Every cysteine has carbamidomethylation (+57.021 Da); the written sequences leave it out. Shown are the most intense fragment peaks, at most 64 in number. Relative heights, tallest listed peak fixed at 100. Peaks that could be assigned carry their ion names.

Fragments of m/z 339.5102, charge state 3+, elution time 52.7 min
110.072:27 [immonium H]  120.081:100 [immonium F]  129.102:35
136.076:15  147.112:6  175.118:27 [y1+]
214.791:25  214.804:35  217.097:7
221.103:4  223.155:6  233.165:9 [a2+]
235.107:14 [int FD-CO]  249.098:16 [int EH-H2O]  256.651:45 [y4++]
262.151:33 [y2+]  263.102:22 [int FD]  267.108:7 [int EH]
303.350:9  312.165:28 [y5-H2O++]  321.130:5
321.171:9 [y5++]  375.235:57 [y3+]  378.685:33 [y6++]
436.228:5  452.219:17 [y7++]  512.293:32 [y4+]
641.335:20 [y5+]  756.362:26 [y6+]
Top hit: LFDEHISR
Confidence in the match: 0.99
Other candidates: none
Elemental formula: C45H69N13O14 | Mass error: +0.1 ppm | Share of listed intensity explained: 78% | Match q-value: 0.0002 | Protein: Oligoendopeptidase F (NAMH_0499, B9L8F9) | Protein positions: 156-163

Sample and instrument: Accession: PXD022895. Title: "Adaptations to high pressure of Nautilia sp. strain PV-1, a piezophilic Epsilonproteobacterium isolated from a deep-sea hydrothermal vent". In terms of species, the sample is from Nautilia sp. PV-1. Cells lysed in Laemmli buffer with sonication and urea, SDS-PAGE gel bands trypsin-digested, peptides desalted on a precolumn and separated on a 75 µm nano column; label-free spectral counting on Q Exactive HF with nanoelectrospray. Conditions of this sample: strain: PV-1; material: cells; genome: NZ_CP026530. The proteins were cleaved with trypsin. What were the spectra measured on? Q Exactive HF.